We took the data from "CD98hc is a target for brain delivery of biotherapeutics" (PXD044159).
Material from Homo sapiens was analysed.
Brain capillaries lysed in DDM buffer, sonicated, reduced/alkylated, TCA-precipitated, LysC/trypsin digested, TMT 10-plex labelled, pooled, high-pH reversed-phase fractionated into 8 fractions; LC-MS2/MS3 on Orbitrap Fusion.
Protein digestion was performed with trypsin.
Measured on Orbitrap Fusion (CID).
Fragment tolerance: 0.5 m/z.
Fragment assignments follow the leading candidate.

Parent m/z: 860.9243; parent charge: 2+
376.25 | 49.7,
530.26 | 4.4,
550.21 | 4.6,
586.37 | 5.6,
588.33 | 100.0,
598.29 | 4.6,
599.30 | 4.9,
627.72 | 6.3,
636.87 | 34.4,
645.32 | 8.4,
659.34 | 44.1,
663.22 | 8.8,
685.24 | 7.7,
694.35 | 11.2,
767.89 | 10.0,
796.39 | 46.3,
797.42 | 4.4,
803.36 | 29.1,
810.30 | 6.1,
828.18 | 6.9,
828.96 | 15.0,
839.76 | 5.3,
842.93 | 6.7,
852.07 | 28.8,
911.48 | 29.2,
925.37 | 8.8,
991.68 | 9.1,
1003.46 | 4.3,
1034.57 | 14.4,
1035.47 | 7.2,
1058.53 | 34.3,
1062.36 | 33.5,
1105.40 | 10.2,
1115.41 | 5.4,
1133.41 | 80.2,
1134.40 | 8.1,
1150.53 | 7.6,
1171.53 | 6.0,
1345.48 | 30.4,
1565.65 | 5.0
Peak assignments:
y1 +K(tmt): 376.25
y3 +PD: 588.33
y4 +A: 659.34
y5 +H: 796.39
y6 +D: 911.48
y7 +F: 1058.53
y7++: 530.26
y8 +L: 1171.53
y8++: 586.37
y9++ +T: 636.87
y10++ +D: 694.35
y11++ +F: 767.89
y12++ +A: 803.36
b5: 550.21
b6 +L: 663.22
b7 +F: 810.30
b8 +D: 925.37
b9 +H: 1062.36
b10 +A: 1133.41
b12 +PD: 1345.48
y9-H2O++: 627.72
y10-H2O++: 685.24
b6-H2O: 645.32
b10-H2O: 1115.41
a10: 1105.40
p-H2O++: 852.07
y5 isotope: 797.42
b10 isotope: 1134.40
Match: DAFDTLFDHAPDK(tmt), very high
Mods: a TMT 6/10/11-plex tag on K13
Calculated monoisotopic mass: 1719.8307 Da
Error: +1.9 ppm
Intensity explained: 88%